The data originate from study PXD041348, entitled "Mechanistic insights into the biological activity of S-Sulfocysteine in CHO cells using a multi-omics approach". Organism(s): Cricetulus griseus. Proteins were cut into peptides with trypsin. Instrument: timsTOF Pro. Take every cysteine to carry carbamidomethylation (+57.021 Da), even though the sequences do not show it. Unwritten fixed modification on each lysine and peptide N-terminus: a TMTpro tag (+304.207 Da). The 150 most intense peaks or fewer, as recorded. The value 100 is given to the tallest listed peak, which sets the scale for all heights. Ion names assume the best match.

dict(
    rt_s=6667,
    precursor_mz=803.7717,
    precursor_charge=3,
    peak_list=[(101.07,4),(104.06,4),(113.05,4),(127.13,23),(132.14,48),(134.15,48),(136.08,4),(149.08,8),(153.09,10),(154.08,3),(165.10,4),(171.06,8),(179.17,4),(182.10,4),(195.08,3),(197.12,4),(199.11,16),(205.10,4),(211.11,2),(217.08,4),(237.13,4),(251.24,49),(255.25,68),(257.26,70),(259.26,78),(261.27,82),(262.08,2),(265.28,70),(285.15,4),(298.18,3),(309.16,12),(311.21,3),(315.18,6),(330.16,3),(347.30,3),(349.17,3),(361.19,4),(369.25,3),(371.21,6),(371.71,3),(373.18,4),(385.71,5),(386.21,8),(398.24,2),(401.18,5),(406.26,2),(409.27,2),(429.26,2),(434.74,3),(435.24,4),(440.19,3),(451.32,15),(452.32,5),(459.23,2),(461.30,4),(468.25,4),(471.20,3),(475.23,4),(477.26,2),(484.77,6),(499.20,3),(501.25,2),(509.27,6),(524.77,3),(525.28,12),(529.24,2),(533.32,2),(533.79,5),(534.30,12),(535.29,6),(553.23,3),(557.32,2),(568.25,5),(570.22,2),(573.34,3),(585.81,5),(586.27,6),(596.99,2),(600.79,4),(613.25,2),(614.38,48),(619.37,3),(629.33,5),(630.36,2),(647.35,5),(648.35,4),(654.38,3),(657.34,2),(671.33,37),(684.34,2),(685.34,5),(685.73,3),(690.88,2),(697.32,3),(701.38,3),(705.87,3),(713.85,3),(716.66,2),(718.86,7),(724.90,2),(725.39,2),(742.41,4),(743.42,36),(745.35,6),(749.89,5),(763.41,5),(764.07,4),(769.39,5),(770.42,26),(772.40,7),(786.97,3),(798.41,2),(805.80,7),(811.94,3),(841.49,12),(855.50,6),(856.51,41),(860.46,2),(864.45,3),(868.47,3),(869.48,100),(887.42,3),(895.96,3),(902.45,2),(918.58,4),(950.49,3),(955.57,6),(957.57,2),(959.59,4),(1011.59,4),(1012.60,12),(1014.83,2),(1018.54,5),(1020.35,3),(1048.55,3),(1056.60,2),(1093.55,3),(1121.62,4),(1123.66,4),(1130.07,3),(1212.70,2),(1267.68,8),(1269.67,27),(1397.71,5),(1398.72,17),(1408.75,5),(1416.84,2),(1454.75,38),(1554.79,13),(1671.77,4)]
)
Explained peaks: 101.07 = imm(Q), 104.06 = imm(M), 127.13 = tag reporter, 132.14 = tag reporter, 134.15 = tag reporter, 136.08 = imm(Y), 298.18 = int. VPT, 385.71 = b4 2+, 398.24 = int. QGVI, 401.18 = int. PTMA, 435.24 = b5 2+, 451.32 = y1, 452.32 = y1 isotope, 525.28 = b7-H2O 2+, 529.24 = int. PTMAQ, 534.30 = b7 2+, 586.27 = int. PTMAQG, 614.38 = y2, 671.33 = b3, 718.86 = b11-H2O 2+, 742.41 = a4, 743.42 = y3, 770.42 = b4, 811.94 = y12-NH3 2+, 841.49 = a5, 856.51 = y4, 869.48 = b5, 955.57 = y5, 1012.60 = y6, 1269.67 = b9, 1397.71 = b10, 1454.75 = b11
Top candidate: HNDVVPTMAQGVIEYK (0.85); HNDVVPTMAQGVLEYK (0.10)
Modified residues: only the fixed ones
Elemental formula: C95[13C]14H175N23[15N]4O31S
Matched intensity: 41%
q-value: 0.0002
Measured neutral mass: 2408.293 Da